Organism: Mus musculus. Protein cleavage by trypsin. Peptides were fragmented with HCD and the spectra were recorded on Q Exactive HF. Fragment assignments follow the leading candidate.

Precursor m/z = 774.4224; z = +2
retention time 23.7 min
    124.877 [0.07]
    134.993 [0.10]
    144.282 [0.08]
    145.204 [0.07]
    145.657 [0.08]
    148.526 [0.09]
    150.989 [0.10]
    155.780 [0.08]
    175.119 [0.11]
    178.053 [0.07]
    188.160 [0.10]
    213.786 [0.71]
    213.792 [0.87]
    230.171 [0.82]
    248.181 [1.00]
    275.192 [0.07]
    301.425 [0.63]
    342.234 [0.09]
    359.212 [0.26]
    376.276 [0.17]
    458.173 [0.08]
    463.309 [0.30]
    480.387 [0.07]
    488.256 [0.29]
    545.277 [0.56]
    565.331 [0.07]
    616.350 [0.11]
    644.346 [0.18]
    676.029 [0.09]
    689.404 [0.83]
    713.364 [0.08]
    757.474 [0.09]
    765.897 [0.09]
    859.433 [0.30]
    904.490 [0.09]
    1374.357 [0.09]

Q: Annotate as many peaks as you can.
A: 376.276: y(1) +K[TMT6plex], 463.309: y(2) +S, 689.404: y(4) +PE, 904.490: y(6) +SQ, 359.212: b(1) +[TMT6plex]-E, 488.256: b(2) +E, 545.277: b(3) +G, 644.346: b(4) +V, 859.433: b(6) +SQ, 713.364: b(5)-H2O, 616.350: a(4), 230.171: tag ion

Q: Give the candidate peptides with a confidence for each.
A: [TMT6plex]-EEGVSQPESK[TMT6plex]
Est. probability: 99%

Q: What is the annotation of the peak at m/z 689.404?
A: For m/z 689.404, the assignment is y(4): the last 4 residues (PESK), charge 1+.